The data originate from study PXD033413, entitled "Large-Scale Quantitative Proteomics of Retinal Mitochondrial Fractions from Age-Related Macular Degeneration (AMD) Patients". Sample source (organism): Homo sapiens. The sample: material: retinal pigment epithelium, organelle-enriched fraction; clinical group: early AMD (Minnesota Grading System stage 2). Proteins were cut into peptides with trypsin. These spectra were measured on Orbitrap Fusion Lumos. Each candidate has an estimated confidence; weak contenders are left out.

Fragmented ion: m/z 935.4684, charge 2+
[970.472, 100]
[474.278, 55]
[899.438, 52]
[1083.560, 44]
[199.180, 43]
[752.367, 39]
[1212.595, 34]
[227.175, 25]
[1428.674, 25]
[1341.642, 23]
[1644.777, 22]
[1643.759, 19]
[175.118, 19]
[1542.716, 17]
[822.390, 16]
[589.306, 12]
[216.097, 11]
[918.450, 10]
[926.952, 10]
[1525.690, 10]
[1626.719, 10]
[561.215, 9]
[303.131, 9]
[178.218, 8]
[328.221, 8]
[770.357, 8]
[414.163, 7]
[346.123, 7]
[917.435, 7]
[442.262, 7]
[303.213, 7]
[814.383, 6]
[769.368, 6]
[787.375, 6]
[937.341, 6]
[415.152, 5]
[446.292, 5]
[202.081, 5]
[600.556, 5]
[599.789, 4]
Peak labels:
175.118	y1
199.180	a2
202.081	NS internal
216.097	TN internal
227.175	b2
303.131	TNS internal
303.213	y2
328.221	b3
346.123	SEE internal
442.262	b4
474.278	y4
589.306	y5
752.367	y6
769.368	b7-H2O
770.357	b7-NH3
787.375	b7
822.390	y14 2+
899.438	y7
926.952	parent-NH3 2+
970.472	y8
1083.560	y9
1212.595	y10
1341.642	y11
1428.674	y12
1525.690	y13-NH3
1542.716	y13
1626.719	y14-NH3
1643.759	y14
Ranked matches:
1. LITNSEEIAFYN(deam)GNKR - confident
Molecular formula: C82H128N22O28
Calculated monoisotopic mass: 1868.9268 Da
Intensity explained: 87%
Bonds covered: 13 of 15
Protein: ATP-binding cassette sub-family D member 3 (ABCD3, P28288)
Residues: 272-287
Species: Homo sapiens
Order not fixed by the main ion series: G13-N14